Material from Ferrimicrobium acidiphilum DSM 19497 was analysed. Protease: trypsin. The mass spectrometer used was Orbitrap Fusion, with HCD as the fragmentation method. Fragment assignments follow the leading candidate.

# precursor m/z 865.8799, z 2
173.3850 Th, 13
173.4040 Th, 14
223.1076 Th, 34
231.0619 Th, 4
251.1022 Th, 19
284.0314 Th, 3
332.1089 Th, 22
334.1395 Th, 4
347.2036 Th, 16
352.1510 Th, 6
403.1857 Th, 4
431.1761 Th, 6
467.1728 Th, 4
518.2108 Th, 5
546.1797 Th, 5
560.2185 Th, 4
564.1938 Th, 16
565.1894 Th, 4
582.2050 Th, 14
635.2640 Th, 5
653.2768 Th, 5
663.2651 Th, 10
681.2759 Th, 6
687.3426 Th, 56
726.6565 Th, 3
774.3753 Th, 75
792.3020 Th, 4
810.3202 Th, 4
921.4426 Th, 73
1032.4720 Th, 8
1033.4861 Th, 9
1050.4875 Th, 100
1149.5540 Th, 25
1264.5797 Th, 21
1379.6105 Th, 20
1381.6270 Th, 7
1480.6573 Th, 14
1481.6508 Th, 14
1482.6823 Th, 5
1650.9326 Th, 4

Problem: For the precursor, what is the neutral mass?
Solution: Neutral mass = 2 × (m/z − 1.00728) = 1729.745 Da.

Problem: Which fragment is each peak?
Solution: 1050.4875 = y9; 774.3753 = y7; 921.4426 = y8; 687.3426 = y6; 223.1076 = a2; 1149.5540 = y10; 332.1089 = internal TDD; 1264.5797 = y11; 1379.6105 = y12; 251.1022 = b2; 347.2036 = y3; 564.1938 = b5-H2O; 1481.6508 = y13 13C; 582.2050 = b5; 1480.6573 = y13; 663.2651 = b6-H2O; 1032.4720 = y9-H2O; 681.2759 = b6; 352.1510 = b3; 431.1761 = internal TDDV; 653.2768 = a6; 792.3020 = b7-H2O; 467.1728 = b4; 334.1395 = b3-H2O; 231.0619 = internal DD; 810.3202 = b7

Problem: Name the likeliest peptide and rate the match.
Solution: SYTDDVEFSPQDATR
Estimated confidence: very high

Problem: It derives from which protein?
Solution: 2-isopropylmalate synthase (leuA1, A0A0D8FWY0), residues 131 to 145.

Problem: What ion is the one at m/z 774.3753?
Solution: m/z 774.3753 is identified as y7, representing the last 7 residues (SPQDATR), charge 1+.

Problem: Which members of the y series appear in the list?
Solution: y3, y6, y7, y8, y9, y10, y11, y12 and y13.

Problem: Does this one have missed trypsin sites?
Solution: Missed sites: 0.